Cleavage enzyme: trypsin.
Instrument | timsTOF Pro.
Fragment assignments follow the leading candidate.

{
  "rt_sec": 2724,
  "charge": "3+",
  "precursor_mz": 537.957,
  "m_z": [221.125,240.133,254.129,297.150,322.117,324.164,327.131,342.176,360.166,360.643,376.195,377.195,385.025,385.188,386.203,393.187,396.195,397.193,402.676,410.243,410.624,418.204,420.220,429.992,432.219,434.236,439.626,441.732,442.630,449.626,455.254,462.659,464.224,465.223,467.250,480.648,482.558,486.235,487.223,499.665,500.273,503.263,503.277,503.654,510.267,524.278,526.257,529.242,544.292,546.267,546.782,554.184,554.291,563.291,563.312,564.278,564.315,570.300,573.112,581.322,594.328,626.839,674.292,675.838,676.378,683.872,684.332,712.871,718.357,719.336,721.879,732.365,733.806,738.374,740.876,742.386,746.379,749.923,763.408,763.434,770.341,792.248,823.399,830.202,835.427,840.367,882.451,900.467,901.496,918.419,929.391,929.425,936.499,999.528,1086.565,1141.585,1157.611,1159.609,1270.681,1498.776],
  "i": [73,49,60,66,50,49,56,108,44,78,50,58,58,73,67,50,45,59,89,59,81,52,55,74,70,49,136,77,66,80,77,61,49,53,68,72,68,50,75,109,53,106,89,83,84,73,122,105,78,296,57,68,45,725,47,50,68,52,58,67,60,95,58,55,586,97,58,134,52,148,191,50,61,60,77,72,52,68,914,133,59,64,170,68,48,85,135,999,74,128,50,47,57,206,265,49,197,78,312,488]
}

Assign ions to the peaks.
b4-H2O	324.164
b4	342.176
int(NLAS)	386.203
y7-H2O++	441.732
b5	455.254
y8++	500.273
y4-NH3	546.267
y4	563.291
y10-H2O++	570.300
y11-H2O++	626.839
y5	676.378
y12-H2O++	683.872
y13-NH3++	712.871
y14-H2O++	740.876
y6-NH3	746.379
y6	763.408
y7-H2O	882.451
y7	900.467
b10	936.499
y8	999.528
y9	1086.565
y10	1157.611
y11	1270.681
y14	1498.776

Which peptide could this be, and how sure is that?
LGGNLASVHSLPQYR
Confidence in the match: confident, 99%
Runners-up: none